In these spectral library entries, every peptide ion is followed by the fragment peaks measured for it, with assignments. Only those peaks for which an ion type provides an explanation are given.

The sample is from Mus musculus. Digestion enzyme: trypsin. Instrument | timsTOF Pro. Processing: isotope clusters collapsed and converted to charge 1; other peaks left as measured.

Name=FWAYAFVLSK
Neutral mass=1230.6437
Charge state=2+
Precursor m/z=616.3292
[306.145,11] <int. AYA>
[306.159,25] <a2+>
[334.153,19] <b2+>
[446.296,10] <y4+>
[453.211,11] <int. AYAF>
[481.243,6] <int. YAFV>
[593.363,15] <y5+>
[664.400,28] <y6+>
[827.465,41] <y7+>
[898.503,100] <y8+>
[1084.575,8] <y9+>
[1085.553,6] <b9+>
Estimated confidence: almost certain